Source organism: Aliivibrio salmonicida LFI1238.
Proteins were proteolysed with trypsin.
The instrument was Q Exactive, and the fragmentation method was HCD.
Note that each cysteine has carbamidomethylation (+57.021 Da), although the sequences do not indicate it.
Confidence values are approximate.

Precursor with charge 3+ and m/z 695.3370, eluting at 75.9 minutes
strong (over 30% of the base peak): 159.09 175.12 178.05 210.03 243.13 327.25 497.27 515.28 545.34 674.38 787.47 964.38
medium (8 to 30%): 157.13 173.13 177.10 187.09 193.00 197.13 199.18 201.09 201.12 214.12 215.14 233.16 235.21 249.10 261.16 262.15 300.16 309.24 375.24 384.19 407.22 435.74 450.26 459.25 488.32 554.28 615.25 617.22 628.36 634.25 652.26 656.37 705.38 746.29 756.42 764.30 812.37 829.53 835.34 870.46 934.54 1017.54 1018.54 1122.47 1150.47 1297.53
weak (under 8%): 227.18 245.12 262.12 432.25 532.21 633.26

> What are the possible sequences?
[-17.0265]-QHPGETMAEWFIEGLLSR - 99%

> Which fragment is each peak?
159.09,imm(W)
173.13,internal-LS-CO
175.12,y1
199.18,internal-LL-CO
201.09,internal-AE
201.12,internal-LS
215.14,internal-IE-CO
227.18,internal-LL
233.16,internal-FI-CO
243.13,internal-IE
245.12,y2-NH3
249.10,b2
261.16,internal-FI
262.15,y2
300.16,internal-IEG
375.24,y3
488.32,y4
532.21,b5
545.34,y5
615.25,b6-H2O
633.26,b6
656.37,y6-H2O
674.38,y6
746.29,b7-H2O
764.30,b7
787.47,y7
835.34,b8
934.54,y8
964.38,b9
1122.47,a10
1150.47,b10
1297.53,b11

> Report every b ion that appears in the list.
b2, b5, b6, b7, b8, b9, b10 and b11.

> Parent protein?
Zinc carboxypeptidase (VSAL_II0079, B6EQ65), residues 165 to 182.

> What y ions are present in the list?
y1, y2, y3, y4, y5, y6, y7 and y8.

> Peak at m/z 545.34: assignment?
Peak m/z 545.34 -> y5: the last 5 residues (GLLSR), charge 1+.